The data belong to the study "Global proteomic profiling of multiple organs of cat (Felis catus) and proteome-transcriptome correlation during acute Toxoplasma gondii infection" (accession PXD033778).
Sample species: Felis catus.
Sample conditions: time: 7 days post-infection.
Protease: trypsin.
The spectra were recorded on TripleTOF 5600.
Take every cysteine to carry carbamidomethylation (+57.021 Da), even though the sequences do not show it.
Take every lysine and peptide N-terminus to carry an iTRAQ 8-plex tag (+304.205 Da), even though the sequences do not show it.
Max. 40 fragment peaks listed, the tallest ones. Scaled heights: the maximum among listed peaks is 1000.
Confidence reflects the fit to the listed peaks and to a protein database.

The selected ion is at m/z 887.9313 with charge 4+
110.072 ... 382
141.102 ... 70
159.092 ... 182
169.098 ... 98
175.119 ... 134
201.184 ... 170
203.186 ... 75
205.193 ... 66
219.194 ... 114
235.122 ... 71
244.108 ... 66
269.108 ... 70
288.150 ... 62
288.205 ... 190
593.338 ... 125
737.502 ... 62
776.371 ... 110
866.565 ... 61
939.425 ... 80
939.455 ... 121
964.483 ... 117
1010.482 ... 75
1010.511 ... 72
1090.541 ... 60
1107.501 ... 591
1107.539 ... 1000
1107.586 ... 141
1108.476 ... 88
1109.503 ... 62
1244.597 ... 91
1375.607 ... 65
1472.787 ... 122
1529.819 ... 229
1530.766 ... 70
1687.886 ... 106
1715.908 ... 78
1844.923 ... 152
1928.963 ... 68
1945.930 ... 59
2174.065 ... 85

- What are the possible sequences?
  1. KEFGDTGEGWETVEMHPAYTEEELR - firm, 99%

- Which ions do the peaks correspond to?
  {"110.072": "imm(H)", "141.102": "internal-PA-CO", "159.092": "imm(W)", "169.098": "internal-PA", "175.119": "y(1)", "235.122": "internal-HP", "244.108": "internal-GW", "269.108": "internal-MH", "288.205": "y(2)", "593.338": "b(5)(2+)", "737.502": "b(1)", "776.371": "y(6)", "866.565": "b(2)", "939.455": "y(7)", "964.483": "b(12)-H2O(2+)", "1010.482": "y(8)", "1107.539": "y(9)", "1244.597": "y(10)", "1375.607": "y(11)", "1472.787": "b(8)", "1529.819": "b(9)", "1687.886": "a(10)", "1715.908": "b(10)", "1844.923": "b(11)", "1928.963": "b(12)-NH3", "2174.065": "b(14)"}